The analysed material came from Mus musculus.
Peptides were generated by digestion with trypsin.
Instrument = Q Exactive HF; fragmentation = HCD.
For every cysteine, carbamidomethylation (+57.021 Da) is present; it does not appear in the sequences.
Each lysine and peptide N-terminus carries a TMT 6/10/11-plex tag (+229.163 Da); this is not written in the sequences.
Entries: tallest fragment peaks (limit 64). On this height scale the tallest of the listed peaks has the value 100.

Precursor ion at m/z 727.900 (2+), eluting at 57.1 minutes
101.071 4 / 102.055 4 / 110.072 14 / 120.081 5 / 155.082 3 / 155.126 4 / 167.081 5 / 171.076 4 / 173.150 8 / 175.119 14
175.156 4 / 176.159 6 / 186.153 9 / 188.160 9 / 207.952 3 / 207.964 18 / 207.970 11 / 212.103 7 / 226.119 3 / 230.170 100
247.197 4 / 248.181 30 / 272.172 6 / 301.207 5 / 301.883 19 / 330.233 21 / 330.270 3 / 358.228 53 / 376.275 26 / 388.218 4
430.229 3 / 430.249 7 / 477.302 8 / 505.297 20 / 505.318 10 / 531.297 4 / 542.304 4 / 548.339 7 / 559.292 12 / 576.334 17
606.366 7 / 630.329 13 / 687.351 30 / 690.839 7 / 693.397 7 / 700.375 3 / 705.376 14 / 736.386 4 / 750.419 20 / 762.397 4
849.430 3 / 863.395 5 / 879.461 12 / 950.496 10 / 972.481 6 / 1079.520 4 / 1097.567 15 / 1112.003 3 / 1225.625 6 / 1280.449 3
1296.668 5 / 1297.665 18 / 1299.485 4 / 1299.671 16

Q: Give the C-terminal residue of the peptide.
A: K, that is, lysine.

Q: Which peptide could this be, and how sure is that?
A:
  QFAEGSTEK (prob. 99%)

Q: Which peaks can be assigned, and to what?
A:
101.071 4 [imm. Q] / 102.055 4 [imm. E] / 110.072 14 [?] / 120.081 5 [imm. F] / 155.082 3 [?] / 155.126 4 [?] / 167.081 5 [?] / 171.076 4 [?] / 173.150 8 [?] / 175.119 14 [?]
175.156 4 [?] / 176.159 6 [?] / 186.153 9 [?] / 188.160 9 [?] / 207.952 3 [?] / 207.964 18 [?] / 207.970 11 [?] / 212.103 7 [?] / 226.119 3 [?] / 230.170 100 [tag ion]
247.197 4 [?] / 248.181 30 [?] / 272.172 6 [?] / 301.207 5 [?] / 301.883 19 [?] / 330.233 21 [a1] / 330.270 3 [?] / 358.228 53 [b1] / 376.275 26 [y1] / 388.218 4 [?]
430.229 3 [?] / 430.249 7 [?] / 477.302 8 [a2] / 505.297 20 [b2] / 505.318 10 [y2] / 531.297 4 [?] / 542.304 4 [?] / 548.339 7 [a3] / 559.292 12 [?] / 576.334 17 [b3]
606.366 7 [y3] / 630.329 13 [?] / 687.351 30 [?] / 690.839 7 [?] / 693.397 7 [y4] / 700.375 3 [?] / 705.376 14 [b4] / 736.386 4 [?] / 750.419 20 [y5] / 762.397 4 [b5]
849.430 3 [b6] / 863.395 5 [?] / 879.461 12 [y6] / 950.496 10 [?] / 972.481 6 [?] / 1079.520 4 [b8] / 1097.567 15 [y8] / 1112.003 3 [?] / 1225.625 6 [?] / 1280.449 3 [?]
1296.668 5 [?] / 1297.665 18 [?] / 1299.485 4 [?] / 1299.671 16 [?]

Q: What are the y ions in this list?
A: y1, y2, y3, y4, y5, y6 and y8.